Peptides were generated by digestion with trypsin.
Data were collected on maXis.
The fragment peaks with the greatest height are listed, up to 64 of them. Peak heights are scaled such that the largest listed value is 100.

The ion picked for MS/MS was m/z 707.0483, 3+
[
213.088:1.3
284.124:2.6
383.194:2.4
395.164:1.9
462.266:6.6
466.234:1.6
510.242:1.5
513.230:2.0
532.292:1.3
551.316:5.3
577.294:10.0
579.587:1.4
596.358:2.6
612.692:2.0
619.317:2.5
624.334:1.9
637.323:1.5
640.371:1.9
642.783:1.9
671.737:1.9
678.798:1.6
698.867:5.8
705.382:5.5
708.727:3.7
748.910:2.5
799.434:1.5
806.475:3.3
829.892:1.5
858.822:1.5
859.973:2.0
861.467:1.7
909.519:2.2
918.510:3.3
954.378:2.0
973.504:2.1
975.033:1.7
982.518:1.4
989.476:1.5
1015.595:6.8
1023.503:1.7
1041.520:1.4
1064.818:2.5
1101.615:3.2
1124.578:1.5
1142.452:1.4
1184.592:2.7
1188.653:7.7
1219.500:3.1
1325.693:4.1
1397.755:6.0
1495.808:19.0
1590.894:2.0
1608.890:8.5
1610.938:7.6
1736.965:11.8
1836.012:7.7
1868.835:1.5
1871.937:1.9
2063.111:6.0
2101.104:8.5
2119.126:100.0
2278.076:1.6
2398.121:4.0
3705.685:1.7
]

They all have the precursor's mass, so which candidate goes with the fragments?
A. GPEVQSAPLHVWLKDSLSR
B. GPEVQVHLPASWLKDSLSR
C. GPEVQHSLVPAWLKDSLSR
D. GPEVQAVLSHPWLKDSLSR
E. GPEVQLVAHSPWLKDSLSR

Final answer: E, GPEVQLVAHSPWLKDSLSR.

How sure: 0.99
Fragment assignments:
m/z 462.27: y4
m/z 577.29: y5
m/z 705.38: y6
m/z 1101.62: y9
m/z 551.32: y9²⁺
m/z 1188.65: y10
m/z 1325.69: y11
m/z 698.87: y12²⁺
m/z 1495.81: y13
m/z 1608.89: y14
m/z 1736.97: y15
m/z 1836.01: y16
m/z 918.51: y16²⁺
m/z 284.12: b3
m/z 383.19: b4
m/z 624.33: b6
m/z 1590.89: y14-H2O
m/z 859.97: y15-H2O²⁺
m/z 909.52: y16-H2O²⁺
m/z 2119.13: precursor